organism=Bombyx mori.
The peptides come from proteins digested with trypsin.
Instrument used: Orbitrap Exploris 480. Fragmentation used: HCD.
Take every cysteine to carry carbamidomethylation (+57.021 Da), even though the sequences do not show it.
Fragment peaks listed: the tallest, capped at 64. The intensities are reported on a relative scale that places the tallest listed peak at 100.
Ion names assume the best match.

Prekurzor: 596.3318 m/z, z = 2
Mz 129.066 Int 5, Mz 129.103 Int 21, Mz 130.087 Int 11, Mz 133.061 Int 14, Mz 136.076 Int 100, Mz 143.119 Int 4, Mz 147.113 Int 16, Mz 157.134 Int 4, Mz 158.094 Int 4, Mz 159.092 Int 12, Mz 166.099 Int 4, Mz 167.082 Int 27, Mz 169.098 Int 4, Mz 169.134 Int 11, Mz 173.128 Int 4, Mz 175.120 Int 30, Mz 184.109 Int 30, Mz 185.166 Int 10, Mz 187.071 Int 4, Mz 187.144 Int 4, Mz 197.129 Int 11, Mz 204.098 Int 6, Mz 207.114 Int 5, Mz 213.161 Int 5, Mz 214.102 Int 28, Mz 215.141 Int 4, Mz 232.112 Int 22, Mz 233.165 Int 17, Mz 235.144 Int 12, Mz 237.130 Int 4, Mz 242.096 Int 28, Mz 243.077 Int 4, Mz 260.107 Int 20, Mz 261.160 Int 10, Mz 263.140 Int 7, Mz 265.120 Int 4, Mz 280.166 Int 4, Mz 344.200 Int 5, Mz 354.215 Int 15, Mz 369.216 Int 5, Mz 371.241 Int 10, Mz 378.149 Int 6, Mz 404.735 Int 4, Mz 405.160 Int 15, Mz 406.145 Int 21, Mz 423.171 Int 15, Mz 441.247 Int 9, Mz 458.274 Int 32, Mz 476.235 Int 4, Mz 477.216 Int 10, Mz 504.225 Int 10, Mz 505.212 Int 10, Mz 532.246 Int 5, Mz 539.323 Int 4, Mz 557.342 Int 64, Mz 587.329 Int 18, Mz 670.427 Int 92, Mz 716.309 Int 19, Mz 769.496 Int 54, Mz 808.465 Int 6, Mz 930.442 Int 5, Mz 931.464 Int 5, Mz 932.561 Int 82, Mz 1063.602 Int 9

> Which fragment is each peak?
175.12 y1 | 371.24 y3 | 458.27 y4 | 557.34 y5 | 670.43 y6 | 769.50 y7 | 932.56 y8 | 1063.60 y9 | 260.11 b2 | 423.17 b3 | 158.09 y1-NH3 | 354.22 y3-NH3 | 441.25 y4-NH3 | 242.10 b2-H2O | 405.16 b3-H2O | 406.15 b3-NH3 | 504.23 b4-H2O | 505.21 b4-NH3 | 232.11 a2 | 587.33 prec-H2O^2+ | 169.13 internal-PV-CO | 185.17 internal-VI-CO | 197.13 internal-PV | 213.16 internal-VI | 235.14 internal-YV-CO | 263.14 internal-YV | 136.08 imm Y

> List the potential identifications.
QMYVIVSPVR
Certainty: 99%

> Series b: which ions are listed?
b2 and b3.

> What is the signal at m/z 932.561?
Assignment for m/z 932.561: y8, i.e. the last 8 residues (YVIVSPVR), charge 1+.